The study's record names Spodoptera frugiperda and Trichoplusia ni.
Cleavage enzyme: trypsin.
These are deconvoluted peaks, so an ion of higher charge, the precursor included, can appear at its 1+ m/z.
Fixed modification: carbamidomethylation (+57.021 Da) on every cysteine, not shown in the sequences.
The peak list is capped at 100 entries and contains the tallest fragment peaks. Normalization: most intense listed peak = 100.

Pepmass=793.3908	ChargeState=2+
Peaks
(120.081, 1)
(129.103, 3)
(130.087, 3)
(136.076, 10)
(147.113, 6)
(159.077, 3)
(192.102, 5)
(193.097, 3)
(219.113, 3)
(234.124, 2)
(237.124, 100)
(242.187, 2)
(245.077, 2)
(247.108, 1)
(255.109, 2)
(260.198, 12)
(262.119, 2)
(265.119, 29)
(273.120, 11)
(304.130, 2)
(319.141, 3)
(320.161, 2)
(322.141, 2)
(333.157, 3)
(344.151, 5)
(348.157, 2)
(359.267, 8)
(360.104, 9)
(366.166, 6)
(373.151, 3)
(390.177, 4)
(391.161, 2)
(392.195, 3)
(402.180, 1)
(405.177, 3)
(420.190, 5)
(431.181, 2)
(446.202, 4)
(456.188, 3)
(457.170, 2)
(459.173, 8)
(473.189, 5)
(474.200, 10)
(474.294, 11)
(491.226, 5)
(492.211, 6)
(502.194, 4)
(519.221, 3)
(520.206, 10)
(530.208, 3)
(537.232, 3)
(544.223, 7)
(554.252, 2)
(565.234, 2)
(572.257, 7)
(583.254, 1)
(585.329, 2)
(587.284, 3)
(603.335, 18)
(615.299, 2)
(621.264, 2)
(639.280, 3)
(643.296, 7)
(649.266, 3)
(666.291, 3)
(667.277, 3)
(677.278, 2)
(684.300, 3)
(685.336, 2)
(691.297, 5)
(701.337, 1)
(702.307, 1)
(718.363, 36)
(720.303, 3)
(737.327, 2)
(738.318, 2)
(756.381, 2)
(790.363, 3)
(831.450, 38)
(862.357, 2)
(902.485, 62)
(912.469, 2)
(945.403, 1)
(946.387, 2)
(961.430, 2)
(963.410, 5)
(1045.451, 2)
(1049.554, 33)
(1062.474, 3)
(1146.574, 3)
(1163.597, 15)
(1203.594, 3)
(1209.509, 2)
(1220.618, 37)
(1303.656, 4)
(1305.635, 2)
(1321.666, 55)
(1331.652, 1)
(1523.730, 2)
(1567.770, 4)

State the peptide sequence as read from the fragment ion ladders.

The 2+ precursor at m/z 793.3908 corresponds to a neutral mass of 1584.767 Da.

y fragments, read from the C-terminus, starting with one water and one proton (19.018):
y1 147.113: +128.095 = K
y2 260.198: +113.085 = L/I
y3 359.267: +99.069 = V
y4 474.294: +115.027 = D
y5 603.335: +129.041 = E
y6 718.363: +115.028 = D
y7 831.450: +113.087 = L/I
y8 902.485: +71.035 = A
y9 1049.554: +147.069 = F
y10 1163.597: +114.043 = N
y11 1220.618: +57.021 = G
y12 1321.666: +101.048 = T
How far from the last y ion to MH+? 264.11 = tentatively T + Y, order unknown

In the b series, reading runs from the N-terminus and begins at a proton (1.007):
b2 265.119: +264.112 = tentatively T + Y, order unknown
b3 366.166: +101.047 = T
b5 537.232: +171.066 = tentatively G + N, order unknown
b6 684.300: +147.068 = F

The steps fix [264.112 Da]TGNFALDEDVLK, where a mass stands for residues that they leave open. I and L are not distinguished.

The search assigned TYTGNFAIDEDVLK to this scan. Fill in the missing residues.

264.112: TY, 264.111 by calculation
Its calculated mass is 1584.767 Da, and the precursor gives 1584.767.

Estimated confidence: secure
Ion assignments:
237.124 → a2
902.485 → y8
1321.666 → y12
831.450 → y7
1220.618 → y11
718.363 → y6
1049.554 → y9
265.119 → b2
603.335 → y5
1163.597 → y10
260.198 → y2
273.120 → internal TGN
474.294 → y4
520.206 → b5-NH3
136.076 → Y immonium
360.104 → internal DED
459.173 → internal DEDV
359.267 → y3
147.113 → y1
366.166 → b3
473.189 → internal IDED
420.190 → internal TGNF
1303.656 → y12-H2O
390.177 → internal GNFA
1203.594 → y11-NH3
405.177 → b4-H2O
159.077 → internal TG
684.300 → b6
1146.574 → y10-NH3
130.087 → y1-NH3
537.232 → b5
319.141 → internal GNF
333.157 → internal NFA
129.103 → y1-H2O
667.277 → b6-NH3
219.113 → internal FA
666.291 → b6-H2O
519.221 → b5-H2O
245.077 → internal DE
737.327 → b7-H2O
348.157 → b3-H2O
262.119 → internal NF
738.318 → b7-NH3
322.141 → internal YTG
234.124 → internal NF-CO
585.329 → y5-H2O
304.130 → internal YTG-H2O
255.109 → internal TGN-H2O
242.187 → y2-H2O
1209.509 → b11-H2O
247.108 → b2-H2O
120.081 → F immonium
701.337 → y6-NH3